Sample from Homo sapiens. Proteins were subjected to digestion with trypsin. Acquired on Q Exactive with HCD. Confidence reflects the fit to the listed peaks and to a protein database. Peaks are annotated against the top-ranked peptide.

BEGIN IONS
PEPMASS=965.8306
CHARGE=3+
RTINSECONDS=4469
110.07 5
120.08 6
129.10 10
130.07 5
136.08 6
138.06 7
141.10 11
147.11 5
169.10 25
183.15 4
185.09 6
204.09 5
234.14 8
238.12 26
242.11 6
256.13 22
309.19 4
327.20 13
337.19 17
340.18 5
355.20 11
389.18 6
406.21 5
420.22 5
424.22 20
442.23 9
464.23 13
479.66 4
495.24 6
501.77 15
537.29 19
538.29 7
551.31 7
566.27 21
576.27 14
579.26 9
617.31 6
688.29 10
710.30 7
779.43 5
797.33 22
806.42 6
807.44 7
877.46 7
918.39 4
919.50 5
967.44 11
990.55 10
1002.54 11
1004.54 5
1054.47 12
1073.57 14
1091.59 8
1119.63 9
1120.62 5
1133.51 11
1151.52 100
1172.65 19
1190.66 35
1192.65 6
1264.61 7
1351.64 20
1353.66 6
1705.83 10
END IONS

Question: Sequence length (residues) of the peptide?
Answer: Length: 28 residues.

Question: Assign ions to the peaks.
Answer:
ion	m/z
imm(H)	110.07
y1-H2O	129.10
imm(Y)	136.08
a2	141.10
y1	147.11
b2	169.10
internal PS	185.09
y2	234.14
internal PAS-H2O	238.12
internal PSG	242.11
internal PAS	256.13
internal VPAS	355.20
internal GISM	389.18
internal PASVS	442.23
y4	464.23
internal PPHY	495.24
b10-H2O 2+	537.29
b5	566.27
y11 2+	576.27
y5	579.26
y6	710.30
y7	797.33
b16-H2O 2+	807.44
b8	877.46
y9	967.44
b9	990.55
y10	1054.47
b10-H2O	1073.57
b10	1091.59
y11-H2O	1133.51
y11	1151.52
b11-H2O	1172.65
b11	1190.66
y12	1264.61
y13	1351.64
y17	1705.83

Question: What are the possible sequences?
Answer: APPHYPTLLTVPASVSLPSGISMDTESK
Certainty: near certain, 99%

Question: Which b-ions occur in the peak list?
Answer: b2, b5, b8, b9, b10 and b11.

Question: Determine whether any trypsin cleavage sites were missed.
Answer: No.